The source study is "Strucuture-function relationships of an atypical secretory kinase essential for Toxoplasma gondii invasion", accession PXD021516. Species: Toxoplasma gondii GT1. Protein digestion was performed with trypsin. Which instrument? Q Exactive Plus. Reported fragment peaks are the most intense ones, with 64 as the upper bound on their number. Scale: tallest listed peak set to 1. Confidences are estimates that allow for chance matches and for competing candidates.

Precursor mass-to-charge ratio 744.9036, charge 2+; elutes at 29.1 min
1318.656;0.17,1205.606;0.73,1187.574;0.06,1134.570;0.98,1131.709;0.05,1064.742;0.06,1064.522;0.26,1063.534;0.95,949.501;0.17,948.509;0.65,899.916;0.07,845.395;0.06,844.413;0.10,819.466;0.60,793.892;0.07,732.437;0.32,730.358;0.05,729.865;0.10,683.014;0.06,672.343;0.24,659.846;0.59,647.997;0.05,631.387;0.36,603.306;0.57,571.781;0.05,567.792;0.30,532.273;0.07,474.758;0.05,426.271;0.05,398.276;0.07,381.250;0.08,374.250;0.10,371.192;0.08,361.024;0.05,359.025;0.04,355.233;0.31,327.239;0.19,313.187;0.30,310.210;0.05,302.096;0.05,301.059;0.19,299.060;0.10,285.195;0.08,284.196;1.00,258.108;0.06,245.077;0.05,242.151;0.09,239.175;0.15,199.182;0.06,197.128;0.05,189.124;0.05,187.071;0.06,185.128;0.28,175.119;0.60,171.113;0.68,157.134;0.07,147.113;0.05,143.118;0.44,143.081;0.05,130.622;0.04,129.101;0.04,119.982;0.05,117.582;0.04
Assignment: AVAIAASGREAGLM(ox)R, probability 90%
Monoisotopic mass: 1487.7878 Da
Error: +3.2 ppm
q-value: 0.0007
Source protein: ARID/BRIGHT DNA binding domain-containing protein (TGGT1_246170, S7V0S1)
Location: 938-952
Order not shown by the fragments: A1-V2, A6-M14
Matched peaks:
143.118: a2
171.113: b2
175.119: y1
242.151: b3
258.108: internal EAG
284.196: internal VAI
327.239: a4
355.233: b4
371.192: internal EAGL
398.276: a5
426.271: b5
532.273: y10^2
567.792: y11^2
659.846: y13^2
1063.534: y10
1134.570: y11